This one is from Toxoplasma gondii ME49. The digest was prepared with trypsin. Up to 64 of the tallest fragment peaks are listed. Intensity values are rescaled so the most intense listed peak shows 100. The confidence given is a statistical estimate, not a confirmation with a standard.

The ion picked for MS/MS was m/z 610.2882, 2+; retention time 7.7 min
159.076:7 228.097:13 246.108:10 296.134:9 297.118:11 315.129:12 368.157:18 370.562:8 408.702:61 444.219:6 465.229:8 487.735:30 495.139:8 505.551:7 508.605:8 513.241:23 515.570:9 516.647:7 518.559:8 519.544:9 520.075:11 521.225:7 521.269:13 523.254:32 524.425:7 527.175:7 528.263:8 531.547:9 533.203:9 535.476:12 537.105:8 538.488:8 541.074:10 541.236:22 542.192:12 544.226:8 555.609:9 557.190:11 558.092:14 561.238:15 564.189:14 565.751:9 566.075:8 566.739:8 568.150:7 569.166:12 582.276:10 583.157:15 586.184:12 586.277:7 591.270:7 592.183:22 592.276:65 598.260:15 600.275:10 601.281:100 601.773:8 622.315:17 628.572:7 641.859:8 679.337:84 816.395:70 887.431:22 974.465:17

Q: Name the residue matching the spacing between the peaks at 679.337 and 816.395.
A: The spacing comes out at 137.058. That corresponds to histidine (H), residue mass 137.059.

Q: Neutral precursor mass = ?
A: It is 1218.562 Da, since (m/z − 1.00728) × 2 gives that value.

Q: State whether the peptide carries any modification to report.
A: None to report.

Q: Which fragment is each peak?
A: y(5) = 521.269, y(6) +T = 622.315, y(7) +G = 679.337, y(8) +H = 816.395, y(8)++ = 408.702, y(9) +A = 887.431, y(9)++ = 444.219, y(10) +S = 974.465, y(10)++ = 487.735, y(11)++ +A = 523.254, b(3) +SSA = 246.108, b(6) +SAH = 541.236, b(7) +G = 598.260, b(3)-H2O = 228.097, b(4)-H2O = 315.129, a(6) = 513.241, precursor-H2O++ = 601.281, precursor-NH3++ = 601.773, SA internal = 159.076, SAH internal = 296.134

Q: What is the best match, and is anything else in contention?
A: {"SSASAHGTTSASR": "confident"}

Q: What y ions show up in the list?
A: y5, y6, y7, y8, y9, y10 and y11.

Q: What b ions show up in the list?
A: b3, b6 and b7.

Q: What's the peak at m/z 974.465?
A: The peak at m/z 974.465 comes from y(10), that is, the last 10 residues (SAHGTTSASR), charge 1+.

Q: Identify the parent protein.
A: RNA binding protein, putative (TGME49_203540, S8GNG2), residues 301 to 313.